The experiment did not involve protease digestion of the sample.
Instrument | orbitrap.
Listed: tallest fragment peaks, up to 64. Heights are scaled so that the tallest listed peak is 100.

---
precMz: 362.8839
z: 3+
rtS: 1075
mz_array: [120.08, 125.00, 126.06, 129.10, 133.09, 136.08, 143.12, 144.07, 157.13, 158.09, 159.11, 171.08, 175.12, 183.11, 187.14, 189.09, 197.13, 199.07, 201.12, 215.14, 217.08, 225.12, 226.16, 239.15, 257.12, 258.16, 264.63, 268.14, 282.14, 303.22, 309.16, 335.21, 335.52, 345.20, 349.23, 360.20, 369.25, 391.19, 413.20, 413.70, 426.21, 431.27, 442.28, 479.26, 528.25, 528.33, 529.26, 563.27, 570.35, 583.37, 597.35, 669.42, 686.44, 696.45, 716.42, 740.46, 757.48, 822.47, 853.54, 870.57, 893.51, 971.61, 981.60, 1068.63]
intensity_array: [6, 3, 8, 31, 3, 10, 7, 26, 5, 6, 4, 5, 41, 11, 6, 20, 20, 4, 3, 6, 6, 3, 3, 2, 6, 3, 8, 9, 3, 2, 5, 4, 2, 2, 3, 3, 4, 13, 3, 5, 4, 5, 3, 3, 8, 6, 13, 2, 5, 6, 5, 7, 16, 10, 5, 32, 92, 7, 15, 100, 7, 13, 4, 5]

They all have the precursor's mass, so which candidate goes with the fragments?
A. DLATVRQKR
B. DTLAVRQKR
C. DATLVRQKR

Answer: B

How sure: confident
Explained peaks: 158.09 y1-NH3; 175.12 y1; 187.14 internal-TL-CO; 189.09 a2; 197.13 internal-TL-H2O; 199.07 b2-H2O; 215.14 internal-TL; 217.08 b2; 303.22 y2; 335.21 y5-NH3(2+); 431.27 y3; 570.35 y4-NH3; 669.42 y5-NH3; 686.44 y5; 740.46 y6-NH3; 757.48 y6; 853.54 y7-NH3; 870.57 y7; 971.61 y8